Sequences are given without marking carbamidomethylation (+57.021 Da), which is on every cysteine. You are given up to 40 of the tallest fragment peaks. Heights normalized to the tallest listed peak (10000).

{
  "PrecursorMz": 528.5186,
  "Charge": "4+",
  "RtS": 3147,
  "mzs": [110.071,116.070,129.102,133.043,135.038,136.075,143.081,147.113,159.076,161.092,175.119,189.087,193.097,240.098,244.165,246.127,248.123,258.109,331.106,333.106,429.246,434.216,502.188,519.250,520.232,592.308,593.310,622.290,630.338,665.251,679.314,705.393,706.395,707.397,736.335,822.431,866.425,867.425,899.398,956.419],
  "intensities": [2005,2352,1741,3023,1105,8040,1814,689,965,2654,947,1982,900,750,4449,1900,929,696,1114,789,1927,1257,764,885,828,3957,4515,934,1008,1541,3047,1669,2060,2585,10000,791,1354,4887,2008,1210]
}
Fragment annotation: {"y1 +R": 175.119, "y3 +VC": 434.216, "y5 +PV": 630.338, "immonium H": 110.071, "immonium C(cam)": 133.043}
Candidate: HASSGSTVHIHPQAAPVVCR 60%
Neutral mass: 2110.045 Da

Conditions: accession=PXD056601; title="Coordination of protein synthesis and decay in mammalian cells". The sample is from Mus musculus. The digesting enzyme was trypsin. Acquisition details: instrument Orbitrap Exploris 480, fragmentation HCD.